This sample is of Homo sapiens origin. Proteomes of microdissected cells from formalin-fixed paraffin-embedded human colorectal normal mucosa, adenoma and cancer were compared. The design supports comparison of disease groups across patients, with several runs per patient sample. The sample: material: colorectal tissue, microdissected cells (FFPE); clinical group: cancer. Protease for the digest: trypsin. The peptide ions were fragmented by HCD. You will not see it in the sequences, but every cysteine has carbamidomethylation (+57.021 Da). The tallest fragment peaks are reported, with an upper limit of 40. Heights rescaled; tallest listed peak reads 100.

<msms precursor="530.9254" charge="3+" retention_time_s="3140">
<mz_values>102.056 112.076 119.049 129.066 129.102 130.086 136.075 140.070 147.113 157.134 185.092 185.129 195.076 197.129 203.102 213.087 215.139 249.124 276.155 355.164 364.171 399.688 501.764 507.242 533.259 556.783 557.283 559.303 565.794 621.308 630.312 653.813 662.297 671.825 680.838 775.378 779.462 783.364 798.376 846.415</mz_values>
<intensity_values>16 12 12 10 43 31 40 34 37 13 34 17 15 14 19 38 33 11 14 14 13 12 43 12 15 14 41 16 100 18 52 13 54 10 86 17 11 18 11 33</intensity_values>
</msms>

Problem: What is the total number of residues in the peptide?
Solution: The peptide is 13 residues long.

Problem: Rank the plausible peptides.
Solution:
- ETTEQRALEEQEK [99%]

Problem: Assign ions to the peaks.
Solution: y9++ = 565.794; y11++ = 680.838; y5 = 662.297; y10++ = 630.312; y1-H2O = 129.102; y8++ = 501.764; y9-NH3++ = 557.283; b2-H2O = 213.087; y1 = 147.113; y7 = 846.415; y1-NH3 = 130.086; a2 = 203.102; y10-H2O++ = 621.308; y6 = 775.378; internal AL = 185.129; a1 = 102.056; y4 = 533.259; y2 = 276.155; y9-H2O++ = 556.783; b6-H2O++ = 364.171; internal AL-CO = 157.134; b7-H2O++ = 399.688; b7-H2O = 798.376; y11-H2O++ = 671.825